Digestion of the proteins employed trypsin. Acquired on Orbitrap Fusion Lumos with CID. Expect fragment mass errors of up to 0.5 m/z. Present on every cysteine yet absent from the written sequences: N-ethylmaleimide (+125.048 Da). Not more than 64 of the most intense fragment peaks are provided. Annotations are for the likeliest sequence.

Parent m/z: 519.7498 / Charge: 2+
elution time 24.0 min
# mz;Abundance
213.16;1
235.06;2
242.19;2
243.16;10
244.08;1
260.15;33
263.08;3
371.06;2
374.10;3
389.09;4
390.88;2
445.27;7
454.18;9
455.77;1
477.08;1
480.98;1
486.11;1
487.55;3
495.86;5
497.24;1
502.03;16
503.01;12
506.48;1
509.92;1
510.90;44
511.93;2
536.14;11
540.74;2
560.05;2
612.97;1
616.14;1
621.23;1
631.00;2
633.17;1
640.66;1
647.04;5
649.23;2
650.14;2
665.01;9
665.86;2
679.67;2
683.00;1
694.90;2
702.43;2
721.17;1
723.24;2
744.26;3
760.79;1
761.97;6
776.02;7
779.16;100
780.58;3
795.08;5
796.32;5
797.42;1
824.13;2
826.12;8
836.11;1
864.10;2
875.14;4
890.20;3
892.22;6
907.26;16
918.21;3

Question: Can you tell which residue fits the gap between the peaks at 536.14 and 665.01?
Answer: The gap equals 128.87 and corresponds to glutamate (E), which has a residue mass of 129.04.

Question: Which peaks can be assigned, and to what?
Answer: 260.15 = y2 +IK; 389.09 = y3 +E; 536.14 = y4 +F; 665.01 = y5 +E; 907.26 = y7 +QN; 454.18 = y7++; 374.10 = b3 +MQN; 892.22 = b7; 890.20 = y7-NH3; 875.14 = b7-NH3; 779.16 = y6 or b6; 510.90 = prec-H2O++; 665.86 = y5 13C

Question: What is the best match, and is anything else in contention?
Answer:
  MQNEFEIK: 99%

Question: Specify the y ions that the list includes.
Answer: y2, y3, y4, y5 and y7.